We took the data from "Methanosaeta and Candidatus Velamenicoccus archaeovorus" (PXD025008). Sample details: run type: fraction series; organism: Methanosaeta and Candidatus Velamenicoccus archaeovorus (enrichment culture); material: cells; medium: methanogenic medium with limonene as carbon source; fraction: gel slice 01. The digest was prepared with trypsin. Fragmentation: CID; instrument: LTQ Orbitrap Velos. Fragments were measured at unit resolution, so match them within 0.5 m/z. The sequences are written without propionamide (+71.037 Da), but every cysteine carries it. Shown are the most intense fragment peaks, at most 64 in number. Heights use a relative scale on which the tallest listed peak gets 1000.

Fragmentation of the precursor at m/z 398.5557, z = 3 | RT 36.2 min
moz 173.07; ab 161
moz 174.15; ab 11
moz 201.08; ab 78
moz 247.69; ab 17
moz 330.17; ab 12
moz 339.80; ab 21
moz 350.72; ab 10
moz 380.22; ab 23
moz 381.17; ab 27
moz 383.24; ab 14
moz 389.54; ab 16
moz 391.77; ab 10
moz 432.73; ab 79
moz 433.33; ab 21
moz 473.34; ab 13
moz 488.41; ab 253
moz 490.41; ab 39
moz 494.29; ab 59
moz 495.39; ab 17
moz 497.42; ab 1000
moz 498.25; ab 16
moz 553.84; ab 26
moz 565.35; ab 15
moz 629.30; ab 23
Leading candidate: SLEGELAPLHK - near certain, 99%
PTMs: none
Molecular formula: C53H88N14O17
Bond coverage: 6 of 10
Measured neutral mass: 1192.645 Da
Interpreted peaks: 173.07: a2, 201.08: b2, 339.80: y6²⁺, 380.22: y3-NH3, 432.73: y8²⁺, 488.41: y9-H2O²⁺, 494.29: y4, 495.39: y4 isotope, 497.42: y9²⁺, 553.84: y10²⁺, 565.35: y5, 629.30: b6